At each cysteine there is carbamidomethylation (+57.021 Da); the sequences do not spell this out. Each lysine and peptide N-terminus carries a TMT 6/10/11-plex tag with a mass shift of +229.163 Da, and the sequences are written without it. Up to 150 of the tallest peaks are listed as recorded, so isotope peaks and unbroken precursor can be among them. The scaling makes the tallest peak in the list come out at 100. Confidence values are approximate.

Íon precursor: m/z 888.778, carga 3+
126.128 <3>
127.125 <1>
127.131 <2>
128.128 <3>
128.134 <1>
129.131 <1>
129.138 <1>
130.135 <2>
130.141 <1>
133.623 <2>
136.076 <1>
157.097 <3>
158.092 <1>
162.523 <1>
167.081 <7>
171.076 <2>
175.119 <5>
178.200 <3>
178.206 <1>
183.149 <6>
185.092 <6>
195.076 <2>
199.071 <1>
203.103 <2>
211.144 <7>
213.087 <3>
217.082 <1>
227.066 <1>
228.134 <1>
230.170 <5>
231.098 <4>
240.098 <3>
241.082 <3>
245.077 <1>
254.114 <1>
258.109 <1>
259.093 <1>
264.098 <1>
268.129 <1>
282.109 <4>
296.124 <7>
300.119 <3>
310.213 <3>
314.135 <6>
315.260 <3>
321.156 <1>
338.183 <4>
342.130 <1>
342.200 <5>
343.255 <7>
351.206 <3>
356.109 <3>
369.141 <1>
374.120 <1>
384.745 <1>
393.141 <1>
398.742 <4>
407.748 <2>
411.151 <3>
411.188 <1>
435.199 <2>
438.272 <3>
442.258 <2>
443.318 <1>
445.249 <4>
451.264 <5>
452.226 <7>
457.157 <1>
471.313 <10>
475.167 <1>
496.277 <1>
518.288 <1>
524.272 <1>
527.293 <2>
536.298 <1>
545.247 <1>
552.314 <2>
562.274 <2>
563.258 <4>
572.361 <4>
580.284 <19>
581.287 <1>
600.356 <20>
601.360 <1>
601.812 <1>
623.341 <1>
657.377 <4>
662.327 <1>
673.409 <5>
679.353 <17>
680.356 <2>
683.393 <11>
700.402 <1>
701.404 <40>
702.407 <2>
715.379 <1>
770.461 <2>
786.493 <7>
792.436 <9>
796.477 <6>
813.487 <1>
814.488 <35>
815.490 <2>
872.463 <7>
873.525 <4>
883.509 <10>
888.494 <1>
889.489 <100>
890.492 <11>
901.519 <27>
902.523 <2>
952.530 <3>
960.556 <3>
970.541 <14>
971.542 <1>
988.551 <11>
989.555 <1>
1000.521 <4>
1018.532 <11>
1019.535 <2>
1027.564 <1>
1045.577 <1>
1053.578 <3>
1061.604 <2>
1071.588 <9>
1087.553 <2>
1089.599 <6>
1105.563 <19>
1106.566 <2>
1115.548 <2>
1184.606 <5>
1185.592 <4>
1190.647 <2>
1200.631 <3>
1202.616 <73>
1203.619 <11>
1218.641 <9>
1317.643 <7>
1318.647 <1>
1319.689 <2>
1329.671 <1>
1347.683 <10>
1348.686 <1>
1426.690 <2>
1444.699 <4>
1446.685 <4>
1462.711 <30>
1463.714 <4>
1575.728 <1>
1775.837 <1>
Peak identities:
126.13 → tag reporter
127.13 → tag reporter
127.13 → tag reporter
128.13 → tag reporter
128.13 → tag reporter
129.13 → tag reporter
129.14 → tag reporter
130.14 → tag reporter
130.14 → tag reporter
136.08 → imm(Y)
157.10 → int. PS-CO
158.09 → y1-NH3
167.08 → int. PS-H2O
175.12 → y1
183.15 → int. PL-CO
185.09 → int. PS
199.07 → int. SE-H2O
203.10 → int. ET-CO
211.14 → int. PL
213.09 → int. DP
217.08 → int. SE
227.07 → int. ED-H2O
228.13 → int. VQ
230.17 → intact tag
231.10 → int. ET
240.10 → int. QE-H2O
241.08 → int. EE-H2O
245.08 → int. ED
258.11 → int. QE
259.09 → int. EE
282.11 → int. DPS-H2O
296.12 → int. PSE-H2O
300.12 → int. DPS
310.21 → int. PLV
314.14 → int. PSE
315.26 → a1
321.16 → y2-NH3
338.18 → y2
342.13 → int. EDP
343.26 → b1
356.11 → int. EED-H2O
374.12 → int. EED
411.19 → int. PSEP
435.20 → y3-NH3
438.27 → int. PLVQ
443.32 → a2
445.25 → y7++
452.23 → y3
471.31 → b2
475.17 → int. TEED
524.27 → int. PSEPL
552.31 → int. PLVQN
562.27 → y4-H2O
563.26 → y4-NH3
572.36 → a3
580.28 → y4
581.29 → y4 isotope
600.36 → b3
601.36 → b3 isotope
601.81 → y10++
623.34 → int. PSEPLV
662.33 → y5-NH3
673.41 → a4
679.35 → y5
680.36 → y5 isotope
683.39 → b4-H2O
701.40 → b4
702.41 → b4 isotope
715.38 → int. PLVQNY
786.49 → a5
792.44 → y6
796.48 → b5-H2O
814.49 → b5
815.49 → b5 isotope
872.46 → y7-NH3
873.53 → a6
883.51 → b6-H2O
901.52 → b6
902.52 → b6 isotope
960.56 → a7
970.54 → b7-H2O
971.54 → b7-H2O isotope
988.55 → b7
989.56 → b7 isotope
1000.52 → y8-H2O
1018.53 → y8
1019.54 → y8 isotope
1061.60 → a8
1071.59 → b8-H2O
1087.55 → y9-H2O
1089.60 → b8
1105.56 → y9
1106.57 → y9 isotope
1184.61 → y10-H2O
1185.59 → y10-NH3
1190.65 → a9
1200.63 → b9-H2O
1202.62 → y10
1203.62 → y10 isotope
1218.64 → b9
1317.64 → y11
1318.65 → y11 isotope
1319.69 → a10
1329.67 → b10-H2O
1347.68 → b10
1348.69 → b10 isotope
1444.70 → b11-H2O
1446.69 → y12
1462.71 → b11
1463.71 → b11 isotope
1575.73 → y13
1775.84 → b14
Potential peptides:
  LQETLSSTEEDPSEPLVQNYR (0.99)
Formula: C111[13C]4H183N28[15N]O43
Theoretical neutral mass: 2663.3129 Da
Matched intensity: 78%
Bond coverage: 20 of 20
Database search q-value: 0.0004
Protein: Carbonic anhydrase 14 (Ca14, Q9WVT6)
Protein positions: 244-264
Protein's organism: Mus musculus
Precursor neutral mass: 2663.312 Da
Residues whose order the peaks leave open: none

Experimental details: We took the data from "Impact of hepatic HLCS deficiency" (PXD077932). Biological source: Mus musculus. Conditions of this sample: run type: fraction series; material: liver; genotype: Hlcs floxed; time: 24 h fasted; tmt mix: eGFP-injected control and iCre-injected Hlcs liver knockout; fraction: 20. The proteins underwent trypsin digestion. Fragmentation: HCD; instrument: Orbitrap Fusion Lumos.